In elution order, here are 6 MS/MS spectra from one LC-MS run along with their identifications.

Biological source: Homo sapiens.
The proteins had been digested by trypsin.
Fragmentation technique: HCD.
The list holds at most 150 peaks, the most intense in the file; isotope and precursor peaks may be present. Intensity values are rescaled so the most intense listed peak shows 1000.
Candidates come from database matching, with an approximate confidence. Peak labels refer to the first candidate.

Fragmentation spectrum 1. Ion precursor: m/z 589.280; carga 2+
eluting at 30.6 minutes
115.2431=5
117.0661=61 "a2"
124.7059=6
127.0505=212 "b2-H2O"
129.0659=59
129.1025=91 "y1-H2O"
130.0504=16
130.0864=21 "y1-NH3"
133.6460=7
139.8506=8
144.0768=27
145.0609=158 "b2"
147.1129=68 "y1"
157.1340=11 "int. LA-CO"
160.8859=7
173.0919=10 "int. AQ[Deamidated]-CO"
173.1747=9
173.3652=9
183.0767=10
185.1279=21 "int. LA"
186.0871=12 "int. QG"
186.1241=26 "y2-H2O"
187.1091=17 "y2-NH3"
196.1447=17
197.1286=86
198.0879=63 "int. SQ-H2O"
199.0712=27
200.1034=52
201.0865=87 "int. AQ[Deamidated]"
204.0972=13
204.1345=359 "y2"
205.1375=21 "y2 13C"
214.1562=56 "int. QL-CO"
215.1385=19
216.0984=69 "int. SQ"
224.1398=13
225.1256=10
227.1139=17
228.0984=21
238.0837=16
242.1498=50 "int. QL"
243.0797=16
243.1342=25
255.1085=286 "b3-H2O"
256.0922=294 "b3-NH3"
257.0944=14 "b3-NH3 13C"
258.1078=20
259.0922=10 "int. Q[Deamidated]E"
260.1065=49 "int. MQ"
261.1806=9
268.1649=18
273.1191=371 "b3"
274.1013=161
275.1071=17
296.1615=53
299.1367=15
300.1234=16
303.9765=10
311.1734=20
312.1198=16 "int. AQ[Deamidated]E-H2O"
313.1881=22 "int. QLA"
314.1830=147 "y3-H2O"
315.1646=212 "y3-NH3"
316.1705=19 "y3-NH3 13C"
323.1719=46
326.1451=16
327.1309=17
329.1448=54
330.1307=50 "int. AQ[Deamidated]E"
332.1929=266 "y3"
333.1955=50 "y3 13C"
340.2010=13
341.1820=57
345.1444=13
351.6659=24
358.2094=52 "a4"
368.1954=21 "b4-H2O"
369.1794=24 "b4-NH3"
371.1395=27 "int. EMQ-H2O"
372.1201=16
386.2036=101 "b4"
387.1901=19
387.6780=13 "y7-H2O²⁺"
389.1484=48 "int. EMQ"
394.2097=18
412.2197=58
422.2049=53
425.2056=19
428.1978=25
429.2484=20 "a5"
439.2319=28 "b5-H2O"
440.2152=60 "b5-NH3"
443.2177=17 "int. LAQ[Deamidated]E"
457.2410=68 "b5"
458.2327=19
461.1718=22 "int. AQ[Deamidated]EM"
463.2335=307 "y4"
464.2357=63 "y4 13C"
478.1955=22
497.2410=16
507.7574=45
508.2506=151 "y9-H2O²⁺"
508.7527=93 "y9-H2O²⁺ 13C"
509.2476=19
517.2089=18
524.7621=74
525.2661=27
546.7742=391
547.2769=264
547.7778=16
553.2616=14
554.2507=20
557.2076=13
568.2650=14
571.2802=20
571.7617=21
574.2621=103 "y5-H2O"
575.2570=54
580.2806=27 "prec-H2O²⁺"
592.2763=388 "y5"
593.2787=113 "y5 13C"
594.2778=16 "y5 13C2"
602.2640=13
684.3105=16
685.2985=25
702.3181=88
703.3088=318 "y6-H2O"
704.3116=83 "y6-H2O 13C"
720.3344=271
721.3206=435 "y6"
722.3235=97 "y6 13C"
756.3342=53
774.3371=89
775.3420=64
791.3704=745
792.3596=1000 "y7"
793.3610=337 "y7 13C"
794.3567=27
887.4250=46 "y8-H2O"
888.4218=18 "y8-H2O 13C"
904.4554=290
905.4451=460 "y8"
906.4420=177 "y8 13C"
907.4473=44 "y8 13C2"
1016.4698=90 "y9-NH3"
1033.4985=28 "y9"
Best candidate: GSQLAQ[Deamidated]EMQGK [confident]
Chemical formula: C47H80N14O19S
Backbone bonds with an ion: 9 of 10

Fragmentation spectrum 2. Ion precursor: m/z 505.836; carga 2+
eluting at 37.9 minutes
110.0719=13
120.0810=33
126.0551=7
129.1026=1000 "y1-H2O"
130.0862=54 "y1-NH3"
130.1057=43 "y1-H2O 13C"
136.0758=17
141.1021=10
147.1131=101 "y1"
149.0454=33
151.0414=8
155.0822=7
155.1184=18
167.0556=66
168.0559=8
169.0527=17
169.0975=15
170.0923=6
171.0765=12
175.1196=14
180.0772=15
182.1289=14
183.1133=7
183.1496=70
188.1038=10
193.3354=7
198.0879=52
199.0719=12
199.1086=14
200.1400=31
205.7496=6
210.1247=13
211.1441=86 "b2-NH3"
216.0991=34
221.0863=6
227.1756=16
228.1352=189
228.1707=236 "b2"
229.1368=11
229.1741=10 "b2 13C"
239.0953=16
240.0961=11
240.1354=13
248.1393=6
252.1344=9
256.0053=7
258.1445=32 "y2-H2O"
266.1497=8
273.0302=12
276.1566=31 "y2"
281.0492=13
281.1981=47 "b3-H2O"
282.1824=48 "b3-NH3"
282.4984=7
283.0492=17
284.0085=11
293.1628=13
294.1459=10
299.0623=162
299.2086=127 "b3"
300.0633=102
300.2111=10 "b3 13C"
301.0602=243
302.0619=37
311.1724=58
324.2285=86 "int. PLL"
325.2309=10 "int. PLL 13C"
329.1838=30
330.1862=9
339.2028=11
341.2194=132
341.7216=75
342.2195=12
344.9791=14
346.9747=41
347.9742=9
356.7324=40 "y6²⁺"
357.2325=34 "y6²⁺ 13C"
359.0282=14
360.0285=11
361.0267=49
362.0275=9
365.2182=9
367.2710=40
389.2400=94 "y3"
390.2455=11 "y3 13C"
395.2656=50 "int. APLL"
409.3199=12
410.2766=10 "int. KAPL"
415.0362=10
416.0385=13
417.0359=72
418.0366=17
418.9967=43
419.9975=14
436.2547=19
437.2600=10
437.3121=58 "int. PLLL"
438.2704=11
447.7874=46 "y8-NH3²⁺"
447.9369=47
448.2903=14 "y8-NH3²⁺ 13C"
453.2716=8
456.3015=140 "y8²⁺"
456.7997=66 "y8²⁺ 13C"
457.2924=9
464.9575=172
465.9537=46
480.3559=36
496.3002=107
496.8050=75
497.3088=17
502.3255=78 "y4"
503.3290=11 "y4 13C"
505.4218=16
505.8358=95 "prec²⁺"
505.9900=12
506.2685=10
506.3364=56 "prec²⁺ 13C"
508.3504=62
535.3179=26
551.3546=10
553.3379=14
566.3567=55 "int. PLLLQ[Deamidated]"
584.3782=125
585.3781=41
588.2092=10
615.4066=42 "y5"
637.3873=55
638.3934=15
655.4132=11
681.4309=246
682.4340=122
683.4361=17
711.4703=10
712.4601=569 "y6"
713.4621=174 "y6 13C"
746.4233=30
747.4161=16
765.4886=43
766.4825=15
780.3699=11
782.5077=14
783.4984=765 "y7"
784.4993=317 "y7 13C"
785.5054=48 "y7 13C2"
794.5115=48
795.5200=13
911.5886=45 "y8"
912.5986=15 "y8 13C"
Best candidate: VKAPLLLQ[Deamidated]K [confident]
Chemical formula: C48H87N11O12
Backbone bonds with an ion: 8 of 8

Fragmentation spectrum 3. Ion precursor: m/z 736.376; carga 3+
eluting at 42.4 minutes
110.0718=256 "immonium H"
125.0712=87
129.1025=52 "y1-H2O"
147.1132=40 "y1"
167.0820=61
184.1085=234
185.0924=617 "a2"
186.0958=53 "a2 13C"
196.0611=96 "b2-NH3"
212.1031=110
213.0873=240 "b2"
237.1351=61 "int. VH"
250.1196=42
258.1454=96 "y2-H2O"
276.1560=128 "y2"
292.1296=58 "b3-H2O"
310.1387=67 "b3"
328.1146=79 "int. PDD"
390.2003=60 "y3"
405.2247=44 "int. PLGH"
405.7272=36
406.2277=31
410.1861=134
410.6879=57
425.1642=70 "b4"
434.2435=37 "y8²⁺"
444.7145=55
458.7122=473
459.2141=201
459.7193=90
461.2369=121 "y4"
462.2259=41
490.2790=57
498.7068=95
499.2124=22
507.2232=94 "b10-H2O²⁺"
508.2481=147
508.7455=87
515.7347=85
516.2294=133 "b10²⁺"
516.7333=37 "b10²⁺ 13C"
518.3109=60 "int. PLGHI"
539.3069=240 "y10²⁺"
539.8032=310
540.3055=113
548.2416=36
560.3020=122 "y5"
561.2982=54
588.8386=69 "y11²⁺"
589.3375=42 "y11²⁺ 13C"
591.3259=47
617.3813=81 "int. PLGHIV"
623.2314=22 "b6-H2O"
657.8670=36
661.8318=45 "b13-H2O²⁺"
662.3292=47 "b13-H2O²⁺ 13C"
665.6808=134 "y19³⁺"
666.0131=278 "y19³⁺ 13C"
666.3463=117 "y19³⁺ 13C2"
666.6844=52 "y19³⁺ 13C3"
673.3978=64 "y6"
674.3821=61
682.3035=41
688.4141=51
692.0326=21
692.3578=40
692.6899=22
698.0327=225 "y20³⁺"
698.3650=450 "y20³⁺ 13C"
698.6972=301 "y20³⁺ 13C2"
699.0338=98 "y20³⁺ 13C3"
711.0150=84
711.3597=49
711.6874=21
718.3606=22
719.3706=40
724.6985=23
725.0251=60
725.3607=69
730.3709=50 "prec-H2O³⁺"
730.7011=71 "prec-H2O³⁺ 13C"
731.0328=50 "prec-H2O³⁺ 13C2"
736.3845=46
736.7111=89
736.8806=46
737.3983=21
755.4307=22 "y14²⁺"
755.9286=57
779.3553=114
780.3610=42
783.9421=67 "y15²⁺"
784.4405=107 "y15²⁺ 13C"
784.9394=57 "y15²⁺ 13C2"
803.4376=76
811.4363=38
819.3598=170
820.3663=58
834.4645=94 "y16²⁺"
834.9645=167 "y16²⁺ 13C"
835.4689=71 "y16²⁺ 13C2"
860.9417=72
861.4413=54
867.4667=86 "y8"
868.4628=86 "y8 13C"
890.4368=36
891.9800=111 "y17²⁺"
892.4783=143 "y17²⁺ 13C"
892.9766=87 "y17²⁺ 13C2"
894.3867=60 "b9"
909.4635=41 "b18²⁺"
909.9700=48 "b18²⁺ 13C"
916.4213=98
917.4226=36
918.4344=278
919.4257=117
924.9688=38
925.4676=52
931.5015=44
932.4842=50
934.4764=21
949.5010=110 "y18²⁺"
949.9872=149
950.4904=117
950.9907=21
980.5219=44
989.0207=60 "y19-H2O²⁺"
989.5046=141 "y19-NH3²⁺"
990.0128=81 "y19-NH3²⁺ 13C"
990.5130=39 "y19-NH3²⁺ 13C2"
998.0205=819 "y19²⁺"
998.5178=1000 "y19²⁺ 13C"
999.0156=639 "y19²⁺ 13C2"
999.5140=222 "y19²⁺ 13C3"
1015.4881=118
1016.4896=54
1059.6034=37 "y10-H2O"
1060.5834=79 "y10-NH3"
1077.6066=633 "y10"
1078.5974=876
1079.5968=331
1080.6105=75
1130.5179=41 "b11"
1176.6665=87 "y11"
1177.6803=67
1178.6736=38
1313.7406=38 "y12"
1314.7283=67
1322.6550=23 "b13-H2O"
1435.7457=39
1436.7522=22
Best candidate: N[Deamidated]PPDDTGPVHVPLGHIVANEK [confident]
Chemical formula: C97H151N27O32
Backbone bonds with an ion: 17 of 20

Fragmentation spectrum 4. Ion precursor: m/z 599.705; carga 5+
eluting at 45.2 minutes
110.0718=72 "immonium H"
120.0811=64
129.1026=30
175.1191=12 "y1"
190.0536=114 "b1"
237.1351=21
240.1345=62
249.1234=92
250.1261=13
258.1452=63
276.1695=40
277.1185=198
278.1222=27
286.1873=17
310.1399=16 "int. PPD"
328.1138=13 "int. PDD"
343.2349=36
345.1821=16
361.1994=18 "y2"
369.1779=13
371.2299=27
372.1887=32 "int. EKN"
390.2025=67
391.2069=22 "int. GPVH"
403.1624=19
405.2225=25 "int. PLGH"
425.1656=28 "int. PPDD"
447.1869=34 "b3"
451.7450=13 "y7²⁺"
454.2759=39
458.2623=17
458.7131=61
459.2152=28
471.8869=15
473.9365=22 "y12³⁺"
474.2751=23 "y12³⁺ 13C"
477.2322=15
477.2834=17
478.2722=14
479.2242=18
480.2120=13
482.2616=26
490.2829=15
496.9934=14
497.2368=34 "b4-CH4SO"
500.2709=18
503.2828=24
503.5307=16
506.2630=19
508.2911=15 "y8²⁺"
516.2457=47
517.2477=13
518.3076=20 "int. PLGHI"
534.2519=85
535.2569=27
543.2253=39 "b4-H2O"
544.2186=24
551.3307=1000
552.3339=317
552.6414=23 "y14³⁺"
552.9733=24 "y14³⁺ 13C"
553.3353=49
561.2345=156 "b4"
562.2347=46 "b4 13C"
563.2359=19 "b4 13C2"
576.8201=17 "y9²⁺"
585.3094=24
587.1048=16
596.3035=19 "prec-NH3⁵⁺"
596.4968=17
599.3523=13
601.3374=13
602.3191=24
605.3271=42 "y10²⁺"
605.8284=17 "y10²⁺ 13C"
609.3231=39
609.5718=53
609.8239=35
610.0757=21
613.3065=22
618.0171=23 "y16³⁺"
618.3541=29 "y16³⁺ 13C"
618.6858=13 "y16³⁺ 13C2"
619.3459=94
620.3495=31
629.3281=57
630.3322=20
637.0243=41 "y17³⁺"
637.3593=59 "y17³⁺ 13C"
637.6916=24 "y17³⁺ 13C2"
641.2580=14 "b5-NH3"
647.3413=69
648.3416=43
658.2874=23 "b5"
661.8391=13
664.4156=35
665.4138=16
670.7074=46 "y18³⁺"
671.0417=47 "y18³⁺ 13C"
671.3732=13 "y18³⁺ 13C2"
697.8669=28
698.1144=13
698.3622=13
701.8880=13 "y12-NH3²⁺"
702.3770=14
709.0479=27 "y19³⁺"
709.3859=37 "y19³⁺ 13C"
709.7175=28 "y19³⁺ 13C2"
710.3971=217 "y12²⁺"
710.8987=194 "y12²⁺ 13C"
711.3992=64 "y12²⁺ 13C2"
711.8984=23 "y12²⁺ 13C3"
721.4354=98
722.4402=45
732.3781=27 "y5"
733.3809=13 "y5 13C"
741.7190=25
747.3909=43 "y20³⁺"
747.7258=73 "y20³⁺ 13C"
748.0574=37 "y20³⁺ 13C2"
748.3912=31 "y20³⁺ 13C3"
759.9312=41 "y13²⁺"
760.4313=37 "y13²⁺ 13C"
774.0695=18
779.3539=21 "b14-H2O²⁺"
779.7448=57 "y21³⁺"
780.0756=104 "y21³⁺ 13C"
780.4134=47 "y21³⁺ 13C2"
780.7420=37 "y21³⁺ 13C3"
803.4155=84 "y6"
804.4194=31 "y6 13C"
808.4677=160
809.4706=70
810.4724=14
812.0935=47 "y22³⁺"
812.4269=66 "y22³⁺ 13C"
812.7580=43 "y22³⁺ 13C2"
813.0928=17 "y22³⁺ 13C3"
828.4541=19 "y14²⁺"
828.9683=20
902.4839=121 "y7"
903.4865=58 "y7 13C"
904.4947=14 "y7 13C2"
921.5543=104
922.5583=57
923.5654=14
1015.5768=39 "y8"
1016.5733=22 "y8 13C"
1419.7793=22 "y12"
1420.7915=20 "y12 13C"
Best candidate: [Acetyl]-M[Oxidation]EKNPPDDTGPVHVPLGHIVANEKWR [confident]
Chemical formula: C132H204N38O40S
Backbone bonds with an ion: 20 of 25

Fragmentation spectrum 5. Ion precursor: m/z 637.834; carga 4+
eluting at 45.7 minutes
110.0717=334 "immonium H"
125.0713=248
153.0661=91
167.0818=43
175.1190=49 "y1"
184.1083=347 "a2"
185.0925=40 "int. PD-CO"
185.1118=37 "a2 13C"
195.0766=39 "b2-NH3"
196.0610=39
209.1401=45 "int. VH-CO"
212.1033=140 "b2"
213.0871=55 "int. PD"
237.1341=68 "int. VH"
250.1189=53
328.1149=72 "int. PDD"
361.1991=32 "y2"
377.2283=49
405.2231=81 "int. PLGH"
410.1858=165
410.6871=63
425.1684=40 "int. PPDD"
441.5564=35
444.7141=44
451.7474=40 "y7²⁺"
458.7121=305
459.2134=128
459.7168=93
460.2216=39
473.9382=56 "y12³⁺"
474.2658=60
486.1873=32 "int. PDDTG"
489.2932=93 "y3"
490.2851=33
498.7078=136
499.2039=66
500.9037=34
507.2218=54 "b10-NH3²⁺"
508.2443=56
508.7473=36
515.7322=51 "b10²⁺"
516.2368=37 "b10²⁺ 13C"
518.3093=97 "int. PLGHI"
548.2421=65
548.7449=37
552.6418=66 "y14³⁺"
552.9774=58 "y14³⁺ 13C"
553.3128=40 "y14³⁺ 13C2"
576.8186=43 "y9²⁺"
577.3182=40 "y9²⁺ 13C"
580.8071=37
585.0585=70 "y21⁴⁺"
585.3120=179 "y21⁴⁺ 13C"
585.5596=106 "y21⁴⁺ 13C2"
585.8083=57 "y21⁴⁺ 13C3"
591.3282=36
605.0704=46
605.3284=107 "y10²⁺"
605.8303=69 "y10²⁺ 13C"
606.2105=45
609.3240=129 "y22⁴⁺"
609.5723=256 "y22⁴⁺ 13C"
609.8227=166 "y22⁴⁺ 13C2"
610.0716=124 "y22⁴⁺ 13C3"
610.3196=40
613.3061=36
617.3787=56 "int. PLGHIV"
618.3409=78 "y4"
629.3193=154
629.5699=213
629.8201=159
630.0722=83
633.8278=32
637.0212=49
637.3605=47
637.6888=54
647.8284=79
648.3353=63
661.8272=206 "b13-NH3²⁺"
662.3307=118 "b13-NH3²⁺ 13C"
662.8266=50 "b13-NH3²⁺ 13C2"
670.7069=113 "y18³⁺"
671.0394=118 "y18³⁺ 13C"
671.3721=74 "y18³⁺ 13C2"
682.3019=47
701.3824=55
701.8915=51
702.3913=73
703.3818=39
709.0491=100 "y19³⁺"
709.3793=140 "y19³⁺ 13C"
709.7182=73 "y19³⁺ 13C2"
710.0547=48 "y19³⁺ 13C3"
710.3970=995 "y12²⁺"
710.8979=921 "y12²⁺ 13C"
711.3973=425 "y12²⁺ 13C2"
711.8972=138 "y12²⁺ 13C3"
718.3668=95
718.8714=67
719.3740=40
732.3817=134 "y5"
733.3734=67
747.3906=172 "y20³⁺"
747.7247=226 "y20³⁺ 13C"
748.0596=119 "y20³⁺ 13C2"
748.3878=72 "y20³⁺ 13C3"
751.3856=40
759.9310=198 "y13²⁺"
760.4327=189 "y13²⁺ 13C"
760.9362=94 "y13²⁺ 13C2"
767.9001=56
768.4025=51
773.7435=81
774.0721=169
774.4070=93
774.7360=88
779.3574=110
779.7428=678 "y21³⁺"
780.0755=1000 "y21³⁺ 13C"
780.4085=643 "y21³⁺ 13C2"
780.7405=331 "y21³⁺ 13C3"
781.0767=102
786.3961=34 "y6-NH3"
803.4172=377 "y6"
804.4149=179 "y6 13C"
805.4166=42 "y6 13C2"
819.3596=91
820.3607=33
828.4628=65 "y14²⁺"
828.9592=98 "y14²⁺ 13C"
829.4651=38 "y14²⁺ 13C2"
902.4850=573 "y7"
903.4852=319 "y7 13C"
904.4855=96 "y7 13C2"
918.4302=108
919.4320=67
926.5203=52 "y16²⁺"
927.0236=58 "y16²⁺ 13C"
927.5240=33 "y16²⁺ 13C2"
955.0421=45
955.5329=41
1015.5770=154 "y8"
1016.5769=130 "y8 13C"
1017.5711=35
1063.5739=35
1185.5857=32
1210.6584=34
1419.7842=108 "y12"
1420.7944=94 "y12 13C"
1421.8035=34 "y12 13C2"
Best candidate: NPPDDTGPVHVPLGHIVANEKWR [confident]
Chemical formula: C114H174N34O33
Backbone bonds with an ion: 19 of 22

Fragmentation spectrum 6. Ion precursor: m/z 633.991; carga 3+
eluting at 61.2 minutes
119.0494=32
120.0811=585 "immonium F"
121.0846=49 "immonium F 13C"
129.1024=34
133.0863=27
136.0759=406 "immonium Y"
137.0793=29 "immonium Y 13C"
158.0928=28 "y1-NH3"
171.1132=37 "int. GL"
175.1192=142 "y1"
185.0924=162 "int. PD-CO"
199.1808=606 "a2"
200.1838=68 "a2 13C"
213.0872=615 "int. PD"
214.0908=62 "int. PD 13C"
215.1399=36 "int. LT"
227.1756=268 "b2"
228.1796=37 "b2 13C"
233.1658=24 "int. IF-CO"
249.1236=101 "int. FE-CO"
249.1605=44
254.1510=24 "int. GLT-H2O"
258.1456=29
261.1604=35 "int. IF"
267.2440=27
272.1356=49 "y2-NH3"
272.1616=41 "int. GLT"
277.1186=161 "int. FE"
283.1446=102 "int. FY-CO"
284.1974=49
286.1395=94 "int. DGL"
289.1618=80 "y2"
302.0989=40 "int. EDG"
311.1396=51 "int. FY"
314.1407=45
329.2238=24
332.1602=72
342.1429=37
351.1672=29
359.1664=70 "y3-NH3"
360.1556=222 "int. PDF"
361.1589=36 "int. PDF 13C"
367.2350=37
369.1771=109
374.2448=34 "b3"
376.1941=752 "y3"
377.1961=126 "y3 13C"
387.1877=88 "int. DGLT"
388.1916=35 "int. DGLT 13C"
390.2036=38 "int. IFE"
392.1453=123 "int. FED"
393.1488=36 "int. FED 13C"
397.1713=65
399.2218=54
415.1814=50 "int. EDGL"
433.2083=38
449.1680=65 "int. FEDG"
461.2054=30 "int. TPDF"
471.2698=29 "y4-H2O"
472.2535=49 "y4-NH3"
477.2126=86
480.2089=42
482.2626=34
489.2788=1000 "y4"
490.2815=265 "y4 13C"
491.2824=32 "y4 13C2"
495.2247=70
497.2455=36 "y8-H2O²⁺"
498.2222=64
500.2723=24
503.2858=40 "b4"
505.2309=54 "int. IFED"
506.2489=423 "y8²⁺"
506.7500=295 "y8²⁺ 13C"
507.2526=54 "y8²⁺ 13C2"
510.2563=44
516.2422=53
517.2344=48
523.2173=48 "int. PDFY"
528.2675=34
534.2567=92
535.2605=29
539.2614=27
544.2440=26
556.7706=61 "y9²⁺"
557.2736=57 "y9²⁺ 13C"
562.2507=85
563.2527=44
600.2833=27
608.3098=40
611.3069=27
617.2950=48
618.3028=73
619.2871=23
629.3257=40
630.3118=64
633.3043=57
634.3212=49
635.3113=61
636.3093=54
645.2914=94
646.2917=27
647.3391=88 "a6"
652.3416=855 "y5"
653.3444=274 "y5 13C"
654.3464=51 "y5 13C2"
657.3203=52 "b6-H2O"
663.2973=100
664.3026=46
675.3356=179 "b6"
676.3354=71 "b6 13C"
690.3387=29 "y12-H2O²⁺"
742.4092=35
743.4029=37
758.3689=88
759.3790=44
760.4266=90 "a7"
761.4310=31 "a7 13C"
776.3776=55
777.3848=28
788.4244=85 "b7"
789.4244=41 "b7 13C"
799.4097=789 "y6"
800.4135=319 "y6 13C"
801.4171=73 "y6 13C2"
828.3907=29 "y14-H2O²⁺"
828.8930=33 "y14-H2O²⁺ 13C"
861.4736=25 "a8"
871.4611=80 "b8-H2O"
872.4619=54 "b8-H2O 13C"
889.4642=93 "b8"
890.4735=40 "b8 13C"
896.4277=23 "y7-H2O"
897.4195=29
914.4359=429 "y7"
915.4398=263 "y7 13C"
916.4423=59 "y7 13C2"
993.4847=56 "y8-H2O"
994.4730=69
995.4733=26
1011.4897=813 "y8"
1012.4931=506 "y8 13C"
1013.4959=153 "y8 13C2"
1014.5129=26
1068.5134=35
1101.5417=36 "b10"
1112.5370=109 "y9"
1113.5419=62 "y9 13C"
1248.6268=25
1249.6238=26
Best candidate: LIFEDGLTPDFYLSNR [confident]
Chemical formula: C88H130N20O27
Backbone bonds with an ion: 13 of 15